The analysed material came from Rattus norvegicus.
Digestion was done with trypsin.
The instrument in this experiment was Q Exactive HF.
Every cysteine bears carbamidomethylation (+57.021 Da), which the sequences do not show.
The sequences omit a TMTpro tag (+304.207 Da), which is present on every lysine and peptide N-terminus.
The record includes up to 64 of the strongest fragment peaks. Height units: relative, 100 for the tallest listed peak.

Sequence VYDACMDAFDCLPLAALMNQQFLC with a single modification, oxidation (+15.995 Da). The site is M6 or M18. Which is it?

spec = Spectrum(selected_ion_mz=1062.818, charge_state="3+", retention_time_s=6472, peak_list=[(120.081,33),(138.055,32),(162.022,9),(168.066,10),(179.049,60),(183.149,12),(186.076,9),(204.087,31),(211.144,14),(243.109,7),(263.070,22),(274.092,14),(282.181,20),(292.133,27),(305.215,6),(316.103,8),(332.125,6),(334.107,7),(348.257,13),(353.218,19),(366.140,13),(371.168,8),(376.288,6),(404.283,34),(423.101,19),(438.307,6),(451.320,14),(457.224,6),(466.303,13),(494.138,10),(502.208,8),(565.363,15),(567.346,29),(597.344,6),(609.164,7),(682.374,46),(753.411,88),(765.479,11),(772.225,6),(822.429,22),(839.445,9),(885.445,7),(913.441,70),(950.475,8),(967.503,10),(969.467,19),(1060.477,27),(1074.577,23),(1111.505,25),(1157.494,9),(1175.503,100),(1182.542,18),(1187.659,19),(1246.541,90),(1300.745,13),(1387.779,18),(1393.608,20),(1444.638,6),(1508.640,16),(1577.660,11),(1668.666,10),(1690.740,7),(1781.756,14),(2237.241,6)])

Agreement with b6 at 1060.477, b7 at 1175.503 and b8 at 1246.541 is found for M6 but not for M18. Result: site M6, VYDACM[Oxidation]DAFDCLPLAALMNQQFLC.

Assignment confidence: 99%
What each peak is: 120.081 F immonium, 179.049 y1, 183.149 int(LP-CO), 211.144 int(LP), 243.109 int(NQ), 263.070 int(M[Oxidation]D), 282.181 int(PLA), 292.133 y2, 305.215 cleaved tag, 334.107 int(M[Oxidation]DA), 353.218 int(PLAA), 371.168 int(NQQ), 376.288 a1, 404.283 b1, 423.101 int(CM[Oxidation]D), 466.303 int(PLAAL), 494.138 int(DACM[Oxidation]), 502.208 int(MNQQ), 567.346 b2, 597.344 int(PLAALM), 682.374 b3, 753.411 b4, 885.445 a5, 913.441 b5, 1060.477 b6, 1111.505 b7-CH4SO, 1157.494 b7-H2O, 1175.503 b7, 1182.542 b8-CH4SO, 1246.541 b8, 1393.608 b9, 1444.638 b10-CH4SO, 1508.640 b10, 1668.666 b11, 1781.756 b12